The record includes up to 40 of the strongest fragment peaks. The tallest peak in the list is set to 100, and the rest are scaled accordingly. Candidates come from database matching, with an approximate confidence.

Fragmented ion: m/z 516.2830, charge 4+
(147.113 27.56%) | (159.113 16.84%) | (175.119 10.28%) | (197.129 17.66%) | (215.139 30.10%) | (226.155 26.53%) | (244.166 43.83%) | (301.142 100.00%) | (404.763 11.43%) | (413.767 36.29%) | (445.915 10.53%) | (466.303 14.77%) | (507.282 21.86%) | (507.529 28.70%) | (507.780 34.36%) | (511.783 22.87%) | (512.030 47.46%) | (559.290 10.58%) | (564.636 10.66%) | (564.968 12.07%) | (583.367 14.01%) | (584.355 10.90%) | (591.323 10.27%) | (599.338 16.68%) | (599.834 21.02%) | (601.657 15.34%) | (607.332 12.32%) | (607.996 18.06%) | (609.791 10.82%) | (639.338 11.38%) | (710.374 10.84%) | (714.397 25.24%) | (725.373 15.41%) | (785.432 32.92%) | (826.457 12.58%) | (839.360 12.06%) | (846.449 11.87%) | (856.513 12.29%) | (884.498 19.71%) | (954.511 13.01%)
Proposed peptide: ELKLENHQEN[+0.9840]LRGQKPK (0.75) / ELKLEN[+0.9840]HQENLRGQKPK (0.20)
Same sequence; the site is what is uncertain.
Source protein: Cell growth-regulating nucleolar protein (Lyar, Q08288) | Protein positions: 202-218 | Organism: Mus musculus | Precursor neutral mass: 2061.103 Da
Interpreted peaks under the best match: y_1 = 147.113; a_2 = 215.139; y_2-H2O = 226.155; y_2 = 244.166; y_7 2+ = 413.767; y_11 3+ = 445.915; b_4-H2O = 466.303; prec-H2O 4+ = 511.783; prec-NH3 4+ = 512.030; y_14 3+ = 564.636; y_14 3+ isotope = 564.968; y_10-NH3 2+ = 591.323; y_10 2+ = 599.834; y_15 3+ = 607.332; b_10-H2O 2+ = 609.791; b_16 3+ = 639.338; b_6-NH3 = 710.374; y_12 2+ = 725.373; y_14 2+ = 846.449

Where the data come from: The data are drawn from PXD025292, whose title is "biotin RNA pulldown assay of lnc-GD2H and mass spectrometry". The analysed material came from Mus musculus. Conditions of this sample: strain: C2C12; material: myoblast cell protein extract; treatment: biotinylated lnc-GD2H RNA pulldown; extract: streptavidin RNA pulldown, excised gel band. Enzyme: trypsin. Instrument used: Q Exactive.